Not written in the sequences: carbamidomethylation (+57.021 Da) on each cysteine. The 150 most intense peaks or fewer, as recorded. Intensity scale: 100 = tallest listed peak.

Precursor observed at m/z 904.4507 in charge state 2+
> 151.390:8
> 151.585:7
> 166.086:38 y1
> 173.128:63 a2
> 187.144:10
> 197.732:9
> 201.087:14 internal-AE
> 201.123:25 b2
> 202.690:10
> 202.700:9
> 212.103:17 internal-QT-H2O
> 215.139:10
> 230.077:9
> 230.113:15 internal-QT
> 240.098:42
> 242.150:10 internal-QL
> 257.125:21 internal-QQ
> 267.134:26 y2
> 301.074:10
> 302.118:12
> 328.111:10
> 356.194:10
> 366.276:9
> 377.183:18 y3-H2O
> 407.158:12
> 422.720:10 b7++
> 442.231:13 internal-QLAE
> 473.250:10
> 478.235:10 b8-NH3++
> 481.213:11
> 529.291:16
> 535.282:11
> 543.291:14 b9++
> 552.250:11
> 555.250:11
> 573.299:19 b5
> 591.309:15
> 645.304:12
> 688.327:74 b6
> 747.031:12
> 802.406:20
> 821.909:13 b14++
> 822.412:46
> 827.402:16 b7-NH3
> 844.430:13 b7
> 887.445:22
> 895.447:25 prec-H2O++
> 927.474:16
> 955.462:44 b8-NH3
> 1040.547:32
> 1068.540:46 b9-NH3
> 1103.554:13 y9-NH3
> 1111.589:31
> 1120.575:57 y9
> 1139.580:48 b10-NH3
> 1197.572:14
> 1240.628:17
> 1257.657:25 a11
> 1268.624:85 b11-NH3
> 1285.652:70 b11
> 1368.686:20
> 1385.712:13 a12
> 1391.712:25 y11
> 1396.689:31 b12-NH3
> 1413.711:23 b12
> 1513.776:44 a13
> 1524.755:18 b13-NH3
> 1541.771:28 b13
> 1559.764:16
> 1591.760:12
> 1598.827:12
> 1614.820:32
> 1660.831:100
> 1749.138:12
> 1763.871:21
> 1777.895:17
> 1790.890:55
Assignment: SLSERDRQLAEQQTF
Match probability: 0.99
Formula: C75H122N24O28 | Monoisotopic mass: 1806.8860 Da | Mass error: +0.4 ppm | Backbone bonds with an ion: 10 of 14 | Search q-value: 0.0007 | Source protein: Probable GMP synthase [glutamine-hydrolyzing] (gmps-1, Q09580) | Position in protein: 532-546 | Species: Caenorhabditis elegans | Precursor neutral mass: 1806.887 Da

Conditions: Species sampled: Caenorhabditis elegans. The sample: strain: syp-4::ha(ie29); gfp::cosa-1(meIs8); genotype: HA-tagged SYP-4, GFP-tagged COSA-1; material: meiotic nuclei from germline; time: young adult (48 hours after L1); medium: peptone-enriched nematode growth medium with E. coli OP50; treatment: bait: anti-HA antibody (SYP-4::HA); extract: anti-HA immunoprecipitation, in-gel digestion. The peptides come from proteins digested with chymotrypsin.